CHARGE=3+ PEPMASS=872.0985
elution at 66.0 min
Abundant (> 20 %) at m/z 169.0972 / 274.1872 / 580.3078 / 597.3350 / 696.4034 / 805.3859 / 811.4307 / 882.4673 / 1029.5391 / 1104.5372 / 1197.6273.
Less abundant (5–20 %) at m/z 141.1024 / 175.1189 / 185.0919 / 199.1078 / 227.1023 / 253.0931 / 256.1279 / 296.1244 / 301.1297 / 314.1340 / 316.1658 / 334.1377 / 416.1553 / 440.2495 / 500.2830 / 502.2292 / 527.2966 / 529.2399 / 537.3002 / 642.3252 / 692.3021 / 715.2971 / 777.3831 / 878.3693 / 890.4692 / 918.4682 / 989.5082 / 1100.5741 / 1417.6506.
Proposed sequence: LLYHDYLADPESPAFADVPPEVR
P(correct): 0.99
Modifications: none
Precursor mass error: -0.6 ppm
Explained intensity: 92%
Bond coverage: 16 of 22
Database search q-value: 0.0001
Protein: Hydroxymethylglutaryl-CoA synthase (MMYC01_206397, A0A175W068)
Observed mass: 2613.274 Da
Residues the ladder does not order: L1-H4, P10-S12, P20-E21
Peak assignments: 175.1189 is y1 +R, 274.1872 is y2 +V, 500.2830 is y4 +PE, 597.3350 is y5 +P, 696.4034 is y6 +V, 811.4307 is y7 +D, 882.4673 is y8 +A, 1029.5391 is y9 +F, 1100.5741 is y10 +A, 1197.6273 is y11 +P, 527.2966 is b4, 642.3252 is b5 +D, 805.3859 is b6 +Y, 918.4682 is b7 +L, 989.5082 is b8 +A, 1104.5372 is b9 +D, 1417.6506 is b12 +PES, 580.3078 is y5-NH3, 141.1024 is internal PA-CO, 169.0972 is internal PA, 185.0919 is internal SP, 199.1078 is internal PE-CO, 227.1023 is internal PE, 253.0931 is internal HD, 256.1279 is internal SPA, 296.1244 is internal PES-H2O, 301.1297 is internal YH, 314.1340 is internal PES, 316.1658 is internal PAF, 334.1377 is internal FAD, 416.1553 is internal YHD, 502.2292 is internal PAFAD, 529.2399 is internal LYHD

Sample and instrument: Origin (species): Madurella mycetomatis. Digestion: trypsin. Note that the data were acquired on Q Exactive with HCD fragmentation.